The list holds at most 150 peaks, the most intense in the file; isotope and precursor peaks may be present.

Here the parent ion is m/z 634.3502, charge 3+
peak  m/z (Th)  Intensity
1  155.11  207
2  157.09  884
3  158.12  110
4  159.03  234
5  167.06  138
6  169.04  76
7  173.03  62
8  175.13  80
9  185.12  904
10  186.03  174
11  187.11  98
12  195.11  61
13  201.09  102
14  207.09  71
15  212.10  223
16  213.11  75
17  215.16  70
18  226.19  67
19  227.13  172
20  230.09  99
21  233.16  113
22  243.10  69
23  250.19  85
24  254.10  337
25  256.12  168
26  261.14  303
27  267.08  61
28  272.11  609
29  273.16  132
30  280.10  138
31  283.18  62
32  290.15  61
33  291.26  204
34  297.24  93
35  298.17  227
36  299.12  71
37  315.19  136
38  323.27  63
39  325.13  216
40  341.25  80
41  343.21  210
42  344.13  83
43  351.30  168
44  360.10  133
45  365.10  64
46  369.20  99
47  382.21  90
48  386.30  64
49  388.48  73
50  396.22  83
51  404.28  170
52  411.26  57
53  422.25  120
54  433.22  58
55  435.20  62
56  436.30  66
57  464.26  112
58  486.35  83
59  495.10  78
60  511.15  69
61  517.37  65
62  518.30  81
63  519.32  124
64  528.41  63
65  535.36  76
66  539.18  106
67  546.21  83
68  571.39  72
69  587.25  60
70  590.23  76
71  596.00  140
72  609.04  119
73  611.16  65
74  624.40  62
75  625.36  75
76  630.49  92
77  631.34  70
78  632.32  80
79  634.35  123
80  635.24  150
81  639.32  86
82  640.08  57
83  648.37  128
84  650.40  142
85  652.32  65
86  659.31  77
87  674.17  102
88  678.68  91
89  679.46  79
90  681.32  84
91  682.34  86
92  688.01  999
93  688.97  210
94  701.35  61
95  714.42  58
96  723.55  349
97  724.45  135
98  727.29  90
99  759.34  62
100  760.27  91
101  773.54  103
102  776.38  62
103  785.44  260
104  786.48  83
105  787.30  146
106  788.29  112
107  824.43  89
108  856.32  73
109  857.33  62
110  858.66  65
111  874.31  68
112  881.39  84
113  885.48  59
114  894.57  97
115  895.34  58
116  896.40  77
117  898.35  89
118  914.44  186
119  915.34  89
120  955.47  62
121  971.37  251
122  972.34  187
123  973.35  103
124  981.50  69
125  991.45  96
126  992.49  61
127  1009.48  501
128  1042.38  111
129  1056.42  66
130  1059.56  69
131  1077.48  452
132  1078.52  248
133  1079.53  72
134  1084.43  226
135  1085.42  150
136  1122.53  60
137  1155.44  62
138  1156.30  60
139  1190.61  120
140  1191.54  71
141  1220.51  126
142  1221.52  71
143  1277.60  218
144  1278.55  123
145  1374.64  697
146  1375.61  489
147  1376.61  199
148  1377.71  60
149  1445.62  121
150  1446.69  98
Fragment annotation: 688.01 (y11(2+)), 185.12 (b2), 157.09 (a2), 1374.64 (y11), 272.11 (b3), 1375.61 (y11+i), 1077.48 (y8), 723.55 (y12(2+)), 254.10 (b3-H2O), 785.44 (y6), 1078.52 (y8+i), 1277.60 (y10), 325.13 (b4-H2O), 343.21 (b4), 155.11 (y1), 291.26 (y2), 914.44 (y7), 404.28 (y3), 596.00 (y9(2+)), 167.06 (b2-H2O), 315.19 (a4), 648.37 (y5), 519.32 (y4), 1278.55 (y10+i), 1190.61 (y9), 539.18 (y8(2+)), 894.57 (y16(2+)), 824.43 (b9), 915.34 (y7+i), 639.32 (y10(2+)), 786.48 (y6+i), 1191.54 (y9+i), 1059.56 (y8-H2O), 386.30 (y3-H2O), 624.40 (b7)
Match: LASALAPSIYEHEDIK[Label:13C(6)15N(2)]K[Label:13C(6)15N(2)]
Posterior probability: 99%
Not ruled out: none found
Modifications: a heavy SILAC label on K16 and a heavy SILAC label on K17
Molecular formula: C73[13C]12H137N17[15N]4O27
Precursor error: +0.6 ppm
Intensity explained: 44%
Cleavages seen: 16 of 16
Species: Homo sapiens
Precursor neutral mass: 1900.029 Da

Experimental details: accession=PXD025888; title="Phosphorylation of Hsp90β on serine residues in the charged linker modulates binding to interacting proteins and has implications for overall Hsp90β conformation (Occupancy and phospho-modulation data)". The sample material stems from Homo sapiens. Which instrument? Orbitrap Fusion. Fragments were measured at unit resolution, so match them within 0.5 m/z.